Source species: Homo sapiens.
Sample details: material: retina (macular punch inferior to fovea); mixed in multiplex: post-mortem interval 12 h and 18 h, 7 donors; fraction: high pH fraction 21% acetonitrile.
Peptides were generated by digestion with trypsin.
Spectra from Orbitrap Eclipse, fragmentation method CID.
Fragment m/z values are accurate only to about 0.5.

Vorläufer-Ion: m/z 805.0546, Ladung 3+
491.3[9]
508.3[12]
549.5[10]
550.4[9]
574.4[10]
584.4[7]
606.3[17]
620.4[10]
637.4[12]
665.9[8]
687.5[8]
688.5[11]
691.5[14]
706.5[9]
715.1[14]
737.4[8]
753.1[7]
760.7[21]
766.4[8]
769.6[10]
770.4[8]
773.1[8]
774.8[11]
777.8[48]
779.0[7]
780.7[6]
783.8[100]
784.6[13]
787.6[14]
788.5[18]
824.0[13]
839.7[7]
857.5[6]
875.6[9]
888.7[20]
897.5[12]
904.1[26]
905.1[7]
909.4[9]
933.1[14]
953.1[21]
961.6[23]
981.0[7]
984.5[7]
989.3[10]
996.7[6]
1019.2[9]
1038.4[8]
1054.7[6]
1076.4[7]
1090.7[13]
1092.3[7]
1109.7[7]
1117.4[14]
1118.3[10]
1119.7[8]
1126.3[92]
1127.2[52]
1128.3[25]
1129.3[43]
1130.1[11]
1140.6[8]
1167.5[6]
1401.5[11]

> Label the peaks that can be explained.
{"549.5": "y4", "620.4": "y5", "909.4": "y7", "1038.4": "y8", "1167.5": "y9", "584.4": "y9^2+", "1401.5": "y11", "574.4": "b3", "687.5": "b4", "788.5": "b5", "875.6": "b6", "688.5": "b10^2+", "753.1": "b11^2+", "897.5": "b13^2+", "933.1": "b14^2+", "989.3": "b15^2+", "857.5": "b6-H2O", "824.0": "b12-H2O^2+", "888.7": "b13-H2O^2+", "984.5": "a7"}

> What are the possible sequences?
[TMTpro]-AVVLTSHSM[Oxidation]EEC[Carbamidomethyl]EALC[Carbamidomethyl]TR
Certainty: firm, 99%
Other contenders: none close

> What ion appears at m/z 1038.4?
m/z 1038.4, ion y8, the last 8 residues (ECEALCTR), charge 1+.

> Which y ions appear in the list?
y4, y5, y7, y8, y9 and y11.

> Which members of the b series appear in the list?
b3, b4, b5, b6, b10, b11, b13, b14 and b15.

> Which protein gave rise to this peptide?
Retinal-specific phospholipid-transporting ATPase ABCA4 (ABCA4, P78363), residues 2122 to 2139.